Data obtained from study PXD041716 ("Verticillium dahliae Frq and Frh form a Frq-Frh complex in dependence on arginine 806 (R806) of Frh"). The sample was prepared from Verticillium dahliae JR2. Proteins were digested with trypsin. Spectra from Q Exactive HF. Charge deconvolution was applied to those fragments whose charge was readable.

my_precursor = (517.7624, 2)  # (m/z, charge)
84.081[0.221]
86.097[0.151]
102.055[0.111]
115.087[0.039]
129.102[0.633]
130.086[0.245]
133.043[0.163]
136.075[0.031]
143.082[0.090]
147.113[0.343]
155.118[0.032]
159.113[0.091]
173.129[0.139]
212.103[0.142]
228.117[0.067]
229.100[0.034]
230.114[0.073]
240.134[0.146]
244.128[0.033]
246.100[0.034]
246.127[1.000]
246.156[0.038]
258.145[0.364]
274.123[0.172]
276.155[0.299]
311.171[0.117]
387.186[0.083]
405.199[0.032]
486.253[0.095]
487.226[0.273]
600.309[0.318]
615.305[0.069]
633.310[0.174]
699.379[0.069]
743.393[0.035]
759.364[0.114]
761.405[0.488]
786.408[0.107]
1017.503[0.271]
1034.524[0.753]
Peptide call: C(cam)IKDLEEK
Assignment confidence: 99%
Molecular formula: C43H75N11O16S
Monoisotopic mass: 1033.5114 Da
Mass error: -1.1 ppm
Annotated peaks:
84.081[0.221] <imm(K-NH3)>
86.097[0.151] <imm(L/I)>
102.055[0.111] <imm(E)>
115.087[0.039] <unknown>
129.102[0.633] <y1-H2O>
130.086[0.245] <y1-NH3>
133.043[0.163] <a1>
136.075[0.031] <unknown>
143.082[0.090] <unknown>
147.113[0.343] <y1>
155.118[0.032] <unknown>
159.113[0.091] <unknown>
173.129[0.139] <unknown>
212.103[0.142] <unknown>
228.117[0.067] <unknown>
229.100[0.034] <unknown>
230.114[0.073] <unknown>
240.134[0.146] <unknown>
244.128[0.033] <internal KD>
246.100[0.034] <unknown>
246.127[1.000] <a2>
246.156[0.038] <unknown>
258.145[0.364] <y2-H2O>
274.123[0.172] <b2>
276.155[0.299] <y2>
311.171[0.117] <unknown>
387.186[0.083] <y3-H2O>
405.199[0.032] <y3>
486.253[0.095] <internal KDLE>
487.226[0.273] <unknown>
600.309[0.318] <unknown>
615.305[0.069] <y5-H2O>
633.310[0.174] <y5>
699.379[0.069] <unknown>
743.393[0.035] <y6-H2O>
759.364[0.114] <unknown>
761.405[0.488] <y6>
786.408[0.107] <unknown>
1017.503[0.271] <unknown>
1034.524[0.753] <precursor>